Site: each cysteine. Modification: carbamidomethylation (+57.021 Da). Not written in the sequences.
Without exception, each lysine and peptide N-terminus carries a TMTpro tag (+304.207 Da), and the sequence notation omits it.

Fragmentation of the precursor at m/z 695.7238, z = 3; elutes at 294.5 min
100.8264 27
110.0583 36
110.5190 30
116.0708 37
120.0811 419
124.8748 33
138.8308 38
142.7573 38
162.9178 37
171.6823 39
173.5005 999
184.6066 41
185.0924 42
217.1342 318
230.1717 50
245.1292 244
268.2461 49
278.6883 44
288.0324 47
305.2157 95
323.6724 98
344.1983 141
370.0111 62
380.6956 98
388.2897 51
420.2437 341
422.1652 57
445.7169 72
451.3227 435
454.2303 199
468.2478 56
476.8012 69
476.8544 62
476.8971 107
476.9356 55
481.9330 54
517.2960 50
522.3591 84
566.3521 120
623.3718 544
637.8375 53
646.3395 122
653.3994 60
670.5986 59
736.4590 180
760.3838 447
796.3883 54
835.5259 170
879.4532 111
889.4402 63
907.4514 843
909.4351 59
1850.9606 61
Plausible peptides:
  DPENFPFVVLGN[+0.9840]K - 99%
Modified residues: deamidation on N12
Intensity explained: 60%
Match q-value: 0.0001
Peak assignments: 120.0811 is imm F, 217.1342 is FP-CO internal, 245.1292 is FP internal, 305.2157 is cleaved tag, 344.1983 is PFV internal, 420.2437 is b1, 451.3227 is y1, 517.2960 is b2, 566.3521 is y2, 623.3718 is y3, 646.3395 is b3, 736.4590 is y4, 760.3838 is b4, 835.5259 is y5, 879.4532 is a5, 889.4402 is b5-H2O, 907.4514 is b5

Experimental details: Origin (species): Mus musculus. Digestion: trypsin. How were the spectra acquired? On Orbitrap Fusion, using HCD.